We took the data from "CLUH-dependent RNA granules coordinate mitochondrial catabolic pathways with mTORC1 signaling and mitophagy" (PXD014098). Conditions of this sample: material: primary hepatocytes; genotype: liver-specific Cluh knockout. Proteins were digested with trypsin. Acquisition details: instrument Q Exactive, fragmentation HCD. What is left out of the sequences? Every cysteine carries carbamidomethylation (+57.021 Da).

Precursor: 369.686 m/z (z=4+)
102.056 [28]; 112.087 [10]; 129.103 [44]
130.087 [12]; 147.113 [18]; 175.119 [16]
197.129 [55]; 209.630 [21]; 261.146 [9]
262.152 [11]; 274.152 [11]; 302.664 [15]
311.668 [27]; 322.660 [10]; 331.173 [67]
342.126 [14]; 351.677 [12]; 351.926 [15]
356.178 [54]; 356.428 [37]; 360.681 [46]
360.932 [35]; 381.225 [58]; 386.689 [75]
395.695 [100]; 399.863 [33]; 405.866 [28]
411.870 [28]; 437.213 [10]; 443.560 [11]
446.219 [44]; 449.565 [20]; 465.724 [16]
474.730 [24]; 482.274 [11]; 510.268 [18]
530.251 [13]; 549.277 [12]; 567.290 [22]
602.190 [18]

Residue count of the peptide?
The peptide has 12 residues.

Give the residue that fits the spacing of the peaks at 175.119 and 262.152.
With a residue mass of 87.032, serine (S) matches the gap of 87.033.

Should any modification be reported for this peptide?
The answer is no.

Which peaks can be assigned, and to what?
y6++	395.695
y6-H2O++	386.689
y5++	331.173
b3-H2O	381.225
y7++	446.219
y10+++	411.870
a1	102.056
y8++	474.730
b5-H2O	567.290
y3++	209.630
y11+++	449.565
b4-H2O	510.268
y1	175.119
y8-H2O++	465.724
y9-H2O++	530.251
y2	262.152
y4++	274.152
y7-H2O++	437.213
imm. R-NH3	112.087
y5-NH3++	322.660

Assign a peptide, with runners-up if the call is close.
ELREGTENERSR
Assignment confidence: almost certain

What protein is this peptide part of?
Stromal interaction molecule 1 (Stim1, P70302), residues 302 to 313.

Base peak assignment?
The signal at m/z 395.695 is annotated y6++: the last 6 residues (ENERSR), charge 2+.

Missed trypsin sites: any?
Missed cleavage count: 2; located after R3 and R10.

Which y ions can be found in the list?
y1, y2, y3, y4, y5, y6, y7, y8, y10 and y11.